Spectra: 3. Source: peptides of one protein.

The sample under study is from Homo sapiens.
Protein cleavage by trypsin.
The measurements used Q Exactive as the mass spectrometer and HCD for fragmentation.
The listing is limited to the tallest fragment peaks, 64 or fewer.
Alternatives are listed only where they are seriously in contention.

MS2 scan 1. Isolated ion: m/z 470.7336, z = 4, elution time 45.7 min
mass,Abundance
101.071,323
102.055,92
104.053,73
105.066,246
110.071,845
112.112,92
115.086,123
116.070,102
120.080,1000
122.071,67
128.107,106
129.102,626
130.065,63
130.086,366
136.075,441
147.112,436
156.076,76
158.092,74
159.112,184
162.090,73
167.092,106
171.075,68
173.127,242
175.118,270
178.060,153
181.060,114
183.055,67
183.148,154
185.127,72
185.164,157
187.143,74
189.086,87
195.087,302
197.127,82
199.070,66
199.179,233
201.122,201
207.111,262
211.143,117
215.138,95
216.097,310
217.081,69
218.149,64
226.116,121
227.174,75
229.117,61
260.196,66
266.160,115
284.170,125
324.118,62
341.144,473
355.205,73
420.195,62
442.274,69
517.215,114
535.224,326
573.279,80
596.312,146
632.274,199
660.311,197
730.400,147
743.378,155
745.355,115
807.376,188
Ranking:
1. GHPQDPLLSQFSAM[+15.9949]AHK	confident
Identified fragments:
y1: 147.112
y2: 284.170
y3: 355.205
y5: 573.279
y6: 660.311
y7: 807.376
b2: 195.087
b4: 420.195
b5: 535.224
b6: 632.274
b7: 745.355
y1-H2O: 129.102
y1-NH3: 130.086
y2-H2O: 266.160
y6-CH4SO: 596.312
y7-CH4SO: 743.378
b5-H2O: 517.215
a2: 167.092
PQD internal: 341.144
Imm-Q: 101.071
Imm-M: 104.053
Imm-H: 110.071
Imm-F: 120.080

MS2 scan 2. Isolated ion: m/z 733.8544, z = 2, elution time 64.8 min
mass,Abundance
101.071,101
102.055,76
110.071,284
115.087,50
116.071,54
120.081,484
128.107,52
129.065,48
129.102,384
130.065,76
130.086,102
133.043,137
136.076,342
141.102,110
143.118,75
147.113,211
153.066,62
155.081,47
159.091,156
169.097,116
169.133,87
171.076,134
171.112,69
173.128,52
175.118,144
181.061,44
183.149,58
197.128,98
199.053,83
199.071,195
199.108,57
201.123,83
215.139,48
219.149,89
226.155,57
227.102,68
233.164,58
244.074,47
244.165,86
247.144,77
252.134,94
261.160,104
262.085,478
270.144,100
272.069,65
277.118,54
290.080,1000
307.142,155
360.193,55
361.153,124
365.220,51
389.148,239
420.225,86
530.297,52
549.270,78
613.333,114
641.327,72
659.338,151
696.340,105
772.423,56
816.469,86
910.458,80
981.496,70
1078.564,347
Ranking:
1. C[+57.0215]EVPATLFEIC[+57.0215]K	confident
Identified fragments:
y1: 147.113
y2: 307.142
y3: 420.225
y4: 549.270
y5: 696.340
y7: 910.458
y8: 981.496
y9: 1078.564
b2: 290.080
b3: 389.148
y1-H2O: 129.102
y1-NH3: 130.086
b2-H2O: 272.069
a1: 133.043
a2: 262.085
a3: 361.153
PA-CO internal: 141.102
PA internal: 169.097
VP-CO internal: 169.133
VP internal: 197.128
TL internal: 215.139
LF-CO internal: 233.164
PAT-H2O internal: 252.134
LF internal: 261.160
PAT internal: 270.144
FE internal: 277.118
PATLF internal: 530.297
PATLFE internal: 659.338
Imm-E: 102.055
Imm-F: 120.081

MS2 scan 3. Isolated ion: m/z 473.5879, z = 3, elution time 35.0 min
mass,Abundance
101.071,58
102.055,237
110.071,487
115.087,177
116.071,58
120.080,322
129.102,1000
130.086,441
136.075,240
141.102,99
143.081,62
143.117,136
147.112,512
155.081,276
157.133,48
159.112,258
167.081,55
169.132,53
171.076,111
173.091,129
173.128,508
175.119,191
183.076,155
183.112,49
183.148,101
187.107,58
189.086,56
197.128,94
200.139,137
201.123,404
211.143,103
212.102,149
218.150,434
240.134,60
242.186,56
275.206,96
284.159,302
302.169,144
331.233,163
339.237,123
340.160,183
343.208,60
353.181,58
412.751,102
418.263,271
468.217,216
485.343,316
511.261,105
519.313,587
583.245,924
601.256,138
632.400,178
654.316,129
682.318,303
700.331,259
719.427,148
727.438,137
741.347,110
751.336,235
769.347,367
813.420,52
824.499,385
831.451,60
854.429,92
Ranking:
1. EAERDVSLTSLAK	confident
Identified fragments:
y1: 147.112
y2: 218.150
y3: 331.233
y4: 418.263
y5: 519.313
y6: 632.400
y7: 719.427
b5: 601.256
b6: 700.331
y1-H2O: 129.102
y1-NH3: 130.086
y2-H2O: 200.139
y2-NH3: 201.123
b2-H2O: 183.076
b4-H2O: 468.217
b5-H2O: 583.245
b6-H2O: 682.318
b7-H2O: 769.347
a1: 102.055
a2: 173.091
VS-CO internal: 159.112
TS-H2O internal: 171.076
VS internal: 187.107
TS internal: 189.086
SLT-H2O internal: 284.159
SLT internal: 302.169

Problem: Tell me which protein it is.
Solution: Gem-associated protein 4 (GEMIN4, P57678).

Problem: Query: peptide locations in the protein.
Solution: GHPQDPLLSQFSAMAHK (172-188), EAERDVSLTSLAK (295-307), CEVPATLFEICK (784-795).

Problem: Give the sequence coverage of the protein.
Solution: 42 of the 1058 residues, or 4%.